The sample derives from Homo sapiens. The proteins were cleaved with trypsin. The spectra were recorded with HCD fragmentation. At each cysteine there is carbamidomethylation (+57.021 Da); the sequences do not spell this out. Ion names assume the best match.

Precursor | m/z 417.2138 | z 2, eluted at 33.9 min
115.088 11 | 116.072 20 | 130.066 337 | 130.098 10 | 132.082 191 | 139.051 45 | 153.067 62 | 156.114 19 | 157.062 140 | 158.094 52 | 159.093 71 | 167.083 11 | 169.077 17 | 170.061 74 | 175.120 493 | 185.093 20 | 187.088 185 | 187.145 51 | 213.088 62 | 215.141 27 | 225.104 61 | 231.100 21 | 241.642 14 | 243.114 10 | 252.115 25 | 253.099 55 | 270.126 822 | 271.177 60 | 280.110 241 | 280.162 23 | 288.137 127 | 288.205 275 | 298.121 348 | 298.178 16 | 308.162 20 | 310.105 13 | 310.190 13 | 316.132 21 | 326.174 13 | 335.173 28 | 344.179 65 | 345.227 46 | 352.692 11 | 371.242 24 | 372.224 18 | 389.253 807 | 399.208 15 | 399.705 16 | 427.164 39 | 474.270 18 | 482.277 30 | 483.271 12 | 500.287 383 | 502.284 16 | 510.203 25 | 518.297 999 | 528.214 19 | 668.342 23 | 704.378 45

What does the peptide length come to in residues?
A total of 6 residues.

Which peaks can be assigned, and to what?
175.120  y1
288.205  y2
389.253  y3
518.297  y4
704.378  y5
352.692  y5²⁺
316.132  b2
158.094  y1-NH3
271.177  y2-NH3
371.242  y3-H2O
372.224  y3-NH3
500.287  y4-H2O
344.179  y5-NH3²⁺
298.121  b2-H2O
427.164  b3-H2O
528.214  b4-H2O
288.137  a2
187.145  internal-TI-CO
213.088  internal-ET-H2O
215.141  internal-TI
231.100  internal-ET
159.093  imm W

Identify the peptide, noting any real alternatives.
EWETIR (99%)